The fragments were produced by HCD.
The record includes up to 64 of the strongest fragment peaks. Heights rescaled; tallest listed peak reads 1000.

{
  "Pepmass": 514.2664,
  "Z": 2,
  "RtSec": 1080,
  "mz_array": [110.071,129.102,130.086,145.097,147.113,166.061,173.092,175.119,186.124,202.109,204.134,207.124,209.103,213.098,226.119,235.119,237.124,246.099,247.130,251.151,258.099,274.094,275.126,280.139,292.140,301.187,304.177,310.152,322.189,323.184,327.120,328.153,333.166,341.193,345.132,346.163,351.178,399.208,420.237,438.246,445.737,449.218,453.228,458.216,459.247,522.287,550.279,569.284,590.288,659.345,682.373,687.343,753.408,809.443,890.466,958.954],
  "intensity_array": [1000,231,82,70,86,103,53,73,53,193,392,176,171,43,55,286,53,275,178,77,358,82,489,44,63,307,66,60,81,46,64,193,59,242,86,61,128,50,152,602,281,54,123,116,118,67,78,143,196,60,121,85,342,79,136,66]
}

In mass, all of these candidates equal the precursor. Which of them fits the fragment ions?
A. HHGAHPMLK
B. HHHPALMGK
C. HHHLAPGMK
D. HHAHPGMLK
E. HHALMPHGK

HHALMPHGK, labeled E. b and y ions matched: 5 for A, 6 for B, 5 for C, 7 for D and 14 for E.

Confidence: 99%
Assignments:
Imm-H 110.071
y1-H2O+ 129.102
y1-NH3+ 130.086
y1+ 147.113
y2-H2O+ 186.124
y2+ 204.134
internal PH-CO 207.124
internal HA 209.103
internal PH 235.119
a2+ 247.130
b2+ 275.126
internal PHG 292.140
internal HAL 322.189
y3-H2O+ 323.184
b3-H2O+ 328.153
y3+ 341.193
b3+ 346.163
y4-H2O+ 420.237
y4+ 438.246
y8++ 445.737
internal HALM 453.228
b4+ 459.247
y5+ 569.284
b5+ 590.288
a6+ 659.345
y6+ 682.373
b6+ 687.343
y7+ 753.408
y8+ 890.466